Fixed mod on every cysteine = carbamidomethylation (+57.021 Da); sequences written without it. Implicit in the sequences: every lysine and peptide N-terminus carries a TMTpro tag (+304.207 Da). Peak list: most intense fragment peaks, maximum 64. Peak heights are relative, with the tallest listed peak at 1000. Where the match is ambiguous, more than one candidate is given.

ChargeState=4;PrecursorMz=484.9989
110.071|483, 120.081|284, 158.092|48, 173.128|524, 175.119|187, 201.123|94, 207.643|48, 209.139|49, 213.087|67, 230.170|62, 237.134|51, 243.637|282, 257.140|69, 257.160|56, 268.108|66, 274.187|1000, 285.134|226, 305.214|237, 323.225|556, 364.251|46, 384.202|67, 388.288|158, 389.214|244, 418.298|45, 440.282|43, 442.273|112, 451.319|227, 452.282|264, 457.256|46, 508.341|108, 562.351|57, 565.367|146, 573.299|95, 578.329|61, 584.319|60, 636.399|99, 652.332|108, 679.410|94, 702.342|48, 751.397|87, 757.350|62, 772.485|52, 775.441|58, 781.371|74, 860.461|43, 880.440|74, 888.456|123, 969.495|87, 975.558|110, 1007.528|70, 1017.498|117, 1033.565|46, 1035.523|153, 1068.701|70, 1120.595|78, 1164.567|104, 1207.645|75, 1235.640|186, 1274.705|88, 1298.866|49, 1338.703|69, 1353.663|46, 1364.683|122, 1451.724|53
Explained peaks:
| m/z | ion |
|---|---|
| 175.119 | y1 +R |
| 274.187 | y2 +V |
| 389.214 | y3 +D |
| 243.637 | y4^2 +P |
| 573.299 | y5 +S |
| 702.342 | y6 +E |
| 975.558 | b6 |
| 1235.640 | b8 +ME |
| 1364.683 | b9 +E |
| 1451.724 | b10 +S |
| 158.092 | y1-NH3 |
| 257.160 | y2-NH3 |
| 364.251 | a1 |
| 1207.645 | a8 |
| 384.202 | internal-FHV |
| 110.071 | H immonium |
| 120.081 | F immonium |
| 305.214 | intact tag |
Best hit: SLFHVSMEESPDVR (99%)
PTMs: only the fixed ones | Explained intensity: 42% | Bonds covered: 7 of 13 | Precursor neutral mass: 1935.966 Da | Residues whose order the peaks leave open: S1-S6, M7-E8

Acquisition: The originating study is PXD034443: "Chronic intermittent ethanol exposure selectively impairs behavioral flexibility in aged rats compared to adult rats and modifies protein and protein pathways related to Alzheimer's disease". The sample material stems from Rattus norvegicus. Recorded for this sample: material: hippocampus; time: young adult (8 weeks old at start); tmt mix: ethanol gavage and water gavage rats; fraction: 24. Digestion protease: trypsin. MS/MS acquired on Q Exactive HF.